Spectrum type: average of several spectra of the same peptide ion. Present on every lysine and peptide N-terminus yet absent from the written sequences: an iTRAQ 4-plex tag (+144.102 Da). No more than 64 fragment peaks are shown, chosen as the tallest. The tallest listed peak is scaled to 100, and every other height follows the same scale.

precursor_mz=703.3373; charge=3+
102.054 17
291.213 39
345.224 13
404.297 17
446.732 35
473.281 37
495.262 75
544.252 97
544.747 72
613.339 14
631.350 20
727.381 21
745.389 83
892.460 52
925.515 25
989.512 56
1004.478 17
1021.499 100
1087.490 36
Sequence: SIQASNFEPSGS(ph)M(ox)QLK (confidence 65%); alternatively SIQASNFEPS(ph)GSM(ox)QLK (confidence 35%)
Localization is not certain.
Labelled peaks (first sequence):
m/z 1021.50: b8+
m/z 544.25: y8++
m/z 745.39: b6+
m/z 495.26: y8-H3PO4++
m/z 544.75: y8++ isotope
m/z 989.51: y8-H3PO4+
m/z 892.46: b7+
m/z 291.21: y1+
m/z 473.28: b3+
m/z 1087.49: y8+
m/z 446.73: y7-H3PO4++
m/z 727.38: b6-H2O+
m/z 631.35: b5+
m/z 1004.48: b8-NH3+
m/z 102.05: Imm-E
m/z 404.30: y2+
m/z 613.34: b5-H2O+
m/z 345.22: b2+

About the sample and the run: The sample analysed here came from Plasmodium falciparum. Fragmentation technique: HCD.